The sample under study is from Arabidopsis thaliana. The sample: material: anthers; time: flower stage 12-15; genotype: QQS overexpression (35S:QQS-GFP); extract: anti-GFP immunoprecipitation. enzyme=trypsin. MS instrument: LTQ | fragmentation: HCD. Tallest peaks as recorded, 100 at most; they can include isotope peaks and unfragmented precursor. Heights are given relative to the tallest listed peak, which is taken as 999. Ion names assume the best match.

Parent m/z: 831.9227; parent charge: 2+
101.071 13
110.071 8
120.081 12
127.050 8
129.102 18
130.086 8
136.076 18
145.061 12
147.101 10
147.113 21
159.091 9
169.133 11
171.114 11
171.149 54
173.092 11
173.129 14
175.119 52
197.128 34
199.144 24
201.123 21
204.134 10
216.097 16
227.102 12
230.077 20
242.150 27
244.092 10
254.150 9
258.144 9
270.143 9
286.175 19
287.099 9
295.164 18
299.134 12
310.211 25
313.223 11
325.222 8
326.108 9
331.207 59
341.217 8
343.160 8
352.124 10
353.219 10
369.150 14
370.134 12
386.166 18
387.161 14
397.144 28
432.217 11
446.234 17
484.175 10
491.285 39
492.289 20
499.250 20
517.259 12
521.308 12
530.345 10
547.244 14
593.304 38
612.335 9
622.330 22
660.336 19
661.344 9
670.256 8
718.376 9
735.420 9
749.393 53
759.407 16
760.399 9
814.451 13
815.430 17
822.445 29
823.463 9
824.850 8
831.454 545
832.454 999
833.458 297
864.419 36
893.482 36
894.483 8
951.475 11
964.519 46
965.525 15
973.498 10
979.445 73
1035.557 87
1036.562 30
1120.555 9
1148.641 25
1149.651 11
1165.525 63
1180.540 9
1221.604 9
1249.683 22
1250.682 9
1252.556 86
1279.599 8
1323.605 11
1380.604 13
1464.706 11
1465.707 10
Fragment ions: F immonium at 120.081 | y1-H2O at 129.102 | y1-NH3 at 130.086 | y1 at 147.113 | a2 at 171.149 | b2 at 199.144 | y2 at 204.134 | y4 at 432.217 | y5 at 547.244 | y6 at 660.336 | y6 13C at 661.344 | y7 at 759.407 | y9 at 973.498 | y10 at 1120.555 | y11 at 1221.604 | y14 at 1464.706 | y14 13C at 1465.707
Proposed peptide: VVGGETFDVVLDNNGK
Probability correct: 90%
Formula: C72H115N19O26 | Precursor error: +2.9 ppm | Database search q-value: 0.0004 | Cleavage: one end was not made by the enzyme | Order taken from the database: G3-E5, D8-V9